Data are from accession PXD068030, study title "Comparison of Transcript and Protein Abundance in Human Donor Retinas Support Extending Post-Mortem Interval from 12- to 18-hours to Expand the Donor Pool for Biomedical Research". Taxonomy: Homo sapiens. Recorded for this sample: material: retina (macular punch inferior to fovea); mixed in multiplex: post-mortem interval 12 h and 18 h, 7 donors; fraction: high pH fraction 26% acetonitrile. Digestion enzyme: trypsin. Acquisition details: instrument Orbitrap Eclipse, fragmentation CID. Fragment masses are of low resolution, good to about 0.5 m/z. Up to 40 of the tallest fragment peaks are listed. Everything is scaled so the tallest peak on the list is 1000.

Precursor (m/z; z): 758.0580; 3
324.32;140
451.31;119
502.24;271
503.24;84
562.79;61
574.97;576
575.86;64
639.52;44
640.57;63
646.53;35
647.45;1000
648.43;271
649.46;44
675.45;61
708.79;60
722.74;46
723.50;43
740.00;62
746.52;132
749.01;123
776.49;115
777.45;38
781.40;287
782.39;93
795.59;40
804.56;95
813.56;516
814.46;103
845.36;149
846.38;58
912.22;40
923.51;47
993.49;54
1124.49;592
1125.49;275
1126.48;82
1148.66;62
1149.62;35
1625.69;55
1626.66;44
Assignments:
y3++ 324.32
y1 451.31
b8++ 562.79
y7++ 574.97
y8++ 640.57
y3 647.45
y3 isotope 648.43
b10++ 675.45
b11-H2O++ 740.00
y10++ 746.52
b11++ 749.01
y4 776.49
y4 isotope 777.45
b5 781.40
b5 isotope 782.39
b12-H2O++ 804.56
b12++ 813.56
y5 923.51
b7 993.49
b8 1124.49
b8 isotope 1125.49
y7 1148.66
y7 isotope 1149.62
b12 1625.69
b12 isotope 1626.66
Best match: (tmtpro)-GAC(cam)STPDMPQFEPVK(tmtpro)
Match confidence: 0.99
Modified residues: a TMTpro tag on the N-terminus, carbamidomethylation on C3 and a TMTpro tag on K15 | Elemental formula: C87[13C]14H160N20[15N]4O30S2 | Explained intensity: 81% | Cleavages seen: 7 of 14 | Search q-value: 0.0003 | Taxon: Homo sapiens